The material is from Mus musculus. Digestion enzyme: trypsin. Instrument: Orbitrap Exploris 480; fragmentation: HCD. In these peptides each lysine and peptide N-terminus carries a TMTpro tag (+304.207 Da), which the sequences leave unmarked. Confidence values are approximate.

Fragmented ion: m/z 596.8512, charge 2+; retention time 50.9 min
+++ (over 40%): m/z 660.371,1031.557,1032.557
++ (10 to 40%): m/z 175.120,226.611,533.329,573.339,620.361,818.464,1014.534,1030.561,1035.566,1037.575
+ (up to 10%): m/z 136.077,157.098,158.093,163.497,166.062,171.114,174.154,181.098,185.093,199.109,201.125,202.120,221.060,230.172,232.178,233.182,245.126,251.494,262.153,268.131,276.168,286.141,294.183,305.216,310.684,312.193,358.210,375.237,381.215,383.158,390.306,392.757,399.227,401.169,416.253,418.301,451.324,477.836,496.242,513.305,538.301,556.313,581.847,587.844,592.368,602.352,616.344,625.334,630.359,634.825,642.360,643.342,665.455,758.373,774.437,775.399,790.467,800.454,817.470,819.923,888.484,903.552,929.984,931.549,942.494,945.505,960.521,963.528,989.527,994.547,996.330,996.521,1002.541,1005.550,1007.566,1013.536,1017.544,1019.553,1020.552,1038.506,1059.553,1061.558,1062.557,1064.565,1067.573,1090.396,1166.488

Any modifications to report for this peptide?
No modifications to list.

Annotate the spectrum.
y1 +R 175.120, y2 +S 262.153, y3 +L 375.237, y5 +PT 573.339, y6 +S 660.371, y7 +D 775.399, b1 +L 418.301, b2 +D 533.329, b3 +S 620.361, b5 +PT 818.464, b6 +L 931.549, y1-NH3 158.093, y2-NH3 245.126, y3-NH3 358.210, y5-NH3 556.313, y6-H2O 642.360, y6-NH3 643.342, y7-NH3 758.373, b3-H2O 602.352, b5-H2O 800.454, a1 390.306, a3 592.368, a5 790.467, a6 903.552, precursor-H2O(2+) 587.844, internal SP-CO 157.098, internal PT-CO 171.114, internal PT-H2O 181.098, internal SP 185.093, internal PT 199.109, internal LS 201.125, internal SPT-H2O 268.131, internal SPT 286.141, internal PTL-H2O 294.183, internal PTL 312.193, internal SPTL 399.227, internal DSPT 401.169, whole tag 305.216

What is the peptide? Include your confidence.
LDSPTLSR [firm]

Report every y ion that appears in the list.
y1, y2, y3, y5, y6 and y7.

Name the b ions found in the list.
b1, b2, b3, b5 and b6.

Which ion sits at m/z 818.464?
It is b5 at m/z 818.464: the first 5 residues (LDSPT), charge 1+.

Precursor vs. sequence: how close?
theoretical_mz=596.8465; error=+7.9 ppm.